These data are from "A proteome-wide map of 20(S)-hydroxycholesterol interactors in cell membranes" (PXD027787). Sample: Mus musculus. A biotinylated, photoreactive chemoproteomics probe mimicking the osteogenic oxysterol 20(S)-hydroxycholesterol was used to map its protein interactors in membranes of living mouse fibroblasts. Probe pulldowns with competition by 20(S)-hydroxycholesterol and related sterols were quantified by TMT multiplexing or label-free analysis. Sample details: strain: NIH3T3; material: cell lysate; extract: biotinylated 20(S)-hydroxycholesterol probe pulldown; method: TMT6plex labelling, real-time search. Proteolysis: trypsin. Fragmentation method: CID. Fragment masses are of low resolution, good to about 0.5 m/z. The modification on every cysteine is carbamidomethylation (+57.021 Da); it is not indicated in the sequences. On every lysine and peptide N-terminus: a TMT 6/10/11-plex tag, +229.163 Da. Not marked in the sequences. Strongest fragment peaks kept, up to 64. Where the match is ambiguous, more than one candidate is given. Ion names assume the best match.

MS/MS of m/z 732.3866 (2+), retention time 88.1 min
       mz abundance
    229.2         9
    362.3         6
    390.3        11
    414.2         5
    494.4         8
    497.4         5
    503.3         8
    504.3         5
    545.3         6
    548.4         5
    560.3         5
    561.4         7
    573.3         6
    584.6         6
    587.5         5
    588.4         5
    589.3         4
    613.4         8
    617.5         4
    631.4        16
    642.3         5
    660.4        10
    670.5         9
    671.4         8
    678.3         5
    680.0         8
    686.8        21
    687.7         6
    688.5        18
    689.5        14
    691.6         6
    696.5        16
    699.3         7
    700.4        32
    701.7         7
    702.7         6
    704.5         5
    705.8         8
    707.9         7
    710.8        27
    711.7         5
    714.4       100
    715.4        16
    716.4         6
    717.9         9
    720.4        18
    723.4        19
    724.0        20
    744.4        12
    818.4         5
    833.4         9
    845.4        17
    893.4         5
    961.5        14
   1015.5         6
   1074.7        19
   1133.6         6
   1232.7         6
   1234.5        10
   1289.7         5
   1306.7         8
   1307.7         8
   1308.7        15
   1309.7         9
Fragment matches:
  720.4 y6
  833.4 y7
  961.5 y8
  1074.7 y9
  390.3 b1
  503.3 b2
  631.4 b3
  744.4 b4
  845.4 b5
  1133.6 b7
  1232.7 b8
  1289.7 b9
  613.4 b3-H2O
  362.3 a1
  723.4 p-H2O++
ID: CLQITCQVGR
Assignment confidence: 99%
Modifications: only the fixed ones
Chemical formula: C57[13C]4H107N18[15N]O18S2
Monoisotopic mass: 1462.7587 Da
Precursor mass error: -0.1 ppm
Share of listed intensity explained: 25%
Cleavages seen: 8 of 9
From protein: Integrin alpha-V (Itgav, P43406)
Position in protein: 905-914